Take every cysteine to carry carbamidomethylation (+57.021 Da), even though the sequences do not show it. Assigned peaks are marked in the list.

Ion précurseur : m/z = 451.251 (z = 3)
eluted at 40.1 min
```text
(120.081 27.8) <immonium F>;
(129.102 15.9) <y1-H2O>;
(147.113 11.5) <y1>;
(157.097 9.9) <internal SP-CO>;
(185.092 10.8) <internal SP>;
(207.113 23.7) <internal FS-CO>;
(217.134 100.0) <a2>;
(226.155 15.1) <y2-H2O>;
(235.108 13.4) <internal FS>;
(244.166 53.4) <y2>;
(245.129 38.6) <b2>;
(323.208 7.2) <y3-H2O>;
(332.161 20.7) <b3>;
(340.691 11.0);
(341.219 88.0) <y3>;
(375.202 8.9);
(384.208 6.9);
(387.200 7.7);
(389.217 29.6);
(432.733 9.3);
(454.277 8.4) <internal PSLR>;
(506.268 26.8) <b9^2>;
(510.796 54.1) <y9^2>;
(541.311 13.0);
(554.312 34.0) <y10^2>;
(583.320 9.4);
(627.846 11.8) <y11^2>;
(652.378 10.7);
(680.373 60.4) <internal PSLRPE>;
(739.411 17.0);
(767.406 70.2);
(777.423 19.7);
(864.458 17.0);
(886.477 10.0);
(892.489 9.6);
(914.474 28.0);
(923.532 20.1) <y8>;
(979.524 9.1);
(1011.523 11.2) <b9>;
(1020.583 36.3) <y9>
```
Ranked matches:
1. PFSPSLRPEPPK, probability 99%
PTMs: none | Calculated mass: 1350.7296 Da | Bond coverage: 7 of 11 | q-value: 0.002 | Protein match: Bromodomain-containing protein 4 (BRD4, O60885) | Position in protein: 1124-1135 | Species: Homo sapiens | Precursor neutral mass: 1350.731 Da | Termini: one end was not made by the enzyme

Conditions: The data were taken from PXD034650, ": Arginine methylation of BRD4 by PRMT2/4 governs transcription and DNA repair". The specimen is from Homo sapiens. Recorded for this sample: strain: HEK293T; material: Myc-BRD4 immunoprecipitate gel band; genotype: overexpression of Myc-BRD4. The proteins underwent trypsin digestion. The peptide ions were fragmented by HCD; the mass spectrometer was Orbitrap Fusion Lumos.